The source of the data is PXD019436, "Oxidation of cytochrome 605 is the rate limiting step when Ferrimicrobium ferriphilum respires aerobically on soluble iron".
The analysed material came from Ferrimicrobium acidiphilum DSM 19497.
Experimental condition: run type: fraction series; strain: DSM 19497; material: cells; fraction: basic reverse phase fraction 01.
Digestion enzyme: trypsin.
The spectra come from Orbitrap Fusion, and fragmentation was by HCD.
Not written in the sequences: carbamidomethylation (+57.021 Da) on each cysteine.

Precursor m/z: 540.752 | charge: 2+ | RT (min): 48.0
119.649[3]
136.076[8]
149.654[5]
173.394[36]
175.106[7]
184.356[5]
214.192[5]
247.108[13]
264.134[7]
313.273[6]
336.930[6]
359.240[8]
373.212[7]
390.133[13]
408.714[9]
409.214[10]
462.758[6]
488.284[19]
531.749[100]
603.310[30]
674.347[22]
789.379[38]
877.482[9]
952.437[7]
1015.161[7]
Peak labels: y3 (359.240); y4 (488.284); y5 (603.310); y6 (674.347); y7 (789.379); y8 (952.437); b3-NH3 (390.133); a2 (264.134); prec-H2O²⁺ (531.749); immonium Y (136.076)
Peptide: QYDADEALR, 0.99
Modified residues: none
Molecular formula: C45H69N13O18
Monoisotopic mass: 1079.4884 Da
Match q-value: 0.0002
Protein match: 1,4-dihydroxy-2-naphthoyl-CoA synthase (menB1, A0A0D8FU93)
Location: 182-190
Taxon: Ferrimicrobium acidiphilum
Stretches of unproven order: A7-R9